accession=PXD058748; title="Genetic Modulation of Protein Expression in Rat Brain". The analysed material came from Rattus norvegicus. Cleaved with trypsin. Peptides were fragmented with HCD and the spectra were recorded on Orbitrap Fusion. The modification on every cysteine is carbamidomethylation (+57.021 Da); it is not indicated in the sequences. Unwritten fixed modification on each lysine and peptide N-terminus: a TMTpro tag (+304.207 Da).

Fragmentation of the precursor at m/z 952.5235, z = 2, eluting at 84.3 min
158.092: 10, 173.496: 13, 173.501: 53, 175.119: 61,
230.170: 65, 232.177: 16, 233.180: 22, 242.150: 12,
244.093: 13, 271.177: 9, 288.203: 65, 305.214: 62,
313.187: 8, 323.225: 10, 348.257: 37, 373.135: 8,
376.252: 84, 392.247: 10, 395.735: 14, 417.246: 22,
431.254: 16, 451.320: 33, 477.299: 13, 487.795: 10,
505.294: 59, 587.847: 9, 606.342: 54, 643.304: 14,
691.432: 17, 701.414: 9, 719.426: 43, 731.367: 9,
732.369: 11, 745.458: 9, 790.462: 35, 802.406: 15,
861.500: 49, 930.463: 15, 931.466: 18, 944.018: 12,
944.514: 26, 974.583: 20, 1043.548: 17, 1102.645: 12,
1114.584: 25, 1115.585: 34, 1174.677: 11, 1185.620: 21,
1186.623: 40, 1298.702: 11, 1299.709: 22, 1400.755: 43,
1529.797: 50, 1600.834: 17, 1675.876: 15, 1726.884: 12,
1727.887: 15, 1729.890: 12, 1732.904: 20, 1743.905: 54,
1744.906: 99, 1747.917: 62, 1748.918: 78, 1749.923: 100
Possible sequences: {"AETLAALQAANEELR": "99%"}
Mods: only the fixed ones
Chemical formula: C75[13C]7H139N21[15N]2O28
Backbone bonds with an ion: 12 of 14
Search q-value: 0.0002
Organism: Rattus norvegicus
Stretches of unproven order: A10-E12
Annotation: b1 (376.252) | y2 (288.203) | whole tag (305.214) | y1 (175.119) | b2 (505.294) | b3 (606.342) | b6 (861.500) | b4 (719.426) | a1 (348.257) | b5 (790.462) | y10 iso1 (1115.585) | precursor-NH3++ iso1 (944.514) | y10 (1114.584) | y3 (417.246) | y11 (1185.620) | b7 (974.583) | y9 (1043.548) | a4 (691.432) | y8 (930.463) | y7 (802.406) | y5-NH3 (643.304) | a2 (477.299) | precursor-NH3++ (944.018) | b8 (1102.645) | y12 (1298.702) | y1-NH3 (158.092) | y2-NH3 (271.177) | y6 (731.367) | b4-H2O (701.414) | int(NEE) (373.135) | int(ALQ) (313.187)